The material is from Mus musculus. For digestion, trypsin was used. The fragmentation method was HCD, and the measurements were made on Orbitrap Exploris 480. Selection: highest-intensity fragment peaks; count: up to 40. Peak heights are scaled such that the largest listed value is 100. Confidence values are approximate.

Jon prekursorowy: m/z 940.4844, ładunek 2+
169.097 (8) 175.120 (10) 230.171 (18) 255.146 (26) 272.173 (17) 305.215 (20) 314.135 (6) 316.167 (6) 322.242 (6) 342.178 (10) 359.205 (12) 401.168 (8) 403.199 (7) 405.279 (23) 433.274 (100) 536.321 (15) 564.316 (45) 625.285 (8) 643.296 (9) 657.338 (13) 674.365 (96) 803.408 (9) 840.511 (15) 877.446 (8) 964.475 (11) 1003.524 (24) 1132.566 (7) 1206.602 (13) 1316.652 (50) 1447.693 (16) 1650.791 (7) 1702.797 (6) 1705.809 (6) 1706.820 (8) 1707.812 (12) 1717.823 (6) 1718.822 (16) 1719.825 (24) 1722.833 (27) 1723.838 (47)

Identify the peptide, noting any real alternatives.
(tmtpro)-QMPSESLEPAFSPR
Conf.: 0.99

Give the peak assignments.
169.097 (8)[internal PA] 175.120 (10)[y1] 230.171 (18)[n/a] 255.146 (26)[y2-NH3] 272.173 (17)[y2] 305.215 (20)[cleaved tag] 314.135 (6)[internal PSE] 316.167 (6)[internal PAF] 322.242 (6)[n/a] 342.178 (10)[y3-NH3] 359.205 (12)[y3] 401.168 (8)[internal PSES] 403.199 (7)[internal PAFS] 405.279 (23)[a1] 433.274 (100)[b1] 536.321 (15)[a2] 564.316 (45)[b2] 625.285 (8)[n/a] 643.296 (9)[internal PSESLE] 657.338 (13)[y6-NH3] 674.365 (96)[y6] 803.408 (9)[y7] 840.511 (15)[n/a] 877.446 (8)[b5] 964.475 (11)[b6] 1003.524 (24)[y9] 1132.566 (7)[y10] 1206.602 (13)[b8] 1316.652 (50)[y12] 1447.693 (16)[y13] 1650.791 (7)[n/a] 1702.797 (6)[n/a] 1705.809 (6)[n/a] 1706.820 (8)[n/a] 1707.812 (12)[n/a] 1717.823 (6)[n/a] 1718.822 (16)[n/a] 1719.825 (24)[n/a] 1722.833 (27)[n/a] 1723.838 (47)[n/a]

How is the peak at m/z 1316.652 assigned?
The ion observed at m/z 1316.652 is y12. It represents the last 12 residues (PSESLEPAFSPR), charge 1+.

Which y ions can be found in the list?
y1, y2, y3, y6, y7, y9, y10, y12 and y13.

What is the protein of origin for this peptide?
BRISC complex subunit Abraxas 2 (Abraxas2, Q3TCJ1), residues 269 to 282.